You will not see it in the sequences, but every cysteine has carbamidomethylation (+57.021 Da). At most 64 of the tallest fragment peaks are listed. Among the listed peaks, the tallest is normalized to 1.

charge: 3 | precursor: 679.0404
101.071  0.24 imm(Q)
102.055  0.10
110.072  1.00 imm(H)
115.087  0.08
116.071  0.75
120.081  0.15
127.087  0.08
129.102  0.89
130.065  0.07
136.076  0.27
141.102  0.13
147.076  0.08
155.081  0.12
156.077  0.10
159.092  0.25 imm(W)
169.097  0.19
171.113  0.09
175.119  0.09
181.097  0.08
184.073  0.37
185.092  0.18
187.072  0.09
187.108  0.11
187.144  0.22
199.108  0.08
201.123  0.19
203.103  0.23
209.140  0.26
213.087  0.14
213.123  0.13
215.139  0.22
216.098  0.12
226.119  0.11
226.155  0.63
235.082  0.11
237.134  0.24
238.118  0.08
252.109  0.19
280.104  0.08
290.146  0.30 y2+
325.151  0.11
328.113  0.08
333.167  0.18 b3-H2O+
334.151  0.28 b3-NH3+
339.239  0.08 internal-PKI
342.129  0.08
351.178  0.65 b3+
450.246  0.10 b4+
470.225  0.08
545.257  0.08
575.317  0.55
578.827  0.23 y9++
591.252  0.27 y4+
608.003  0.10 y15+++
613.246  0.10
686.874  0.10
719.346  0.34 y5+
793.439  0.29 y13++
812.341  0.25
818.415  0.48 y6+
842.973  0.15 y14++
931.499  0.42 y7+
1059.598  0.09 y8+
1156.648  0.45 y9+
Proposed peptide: VNHVTLSQPKIVKWDRD [0.99]
Modified residues: none
Monoisotopic mass: 2034.1011 Da
Error: -0.8 ppm
From protein: Beta-2-microglobulin (B2M, P61769)

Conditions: Derived from Homo sapiens. The sample: strain: EBV-transformed B-lymphoblastoid cell line; material: cells; medium: RPMI with 10% fetal calf serum; extract: HLA-DQ bound peptides, anti-DQ affinity purification and acid elution; method: nano-LC C18, Q Exactive data-dependent acquisition, positive mode. The method of fragmentation was HCD.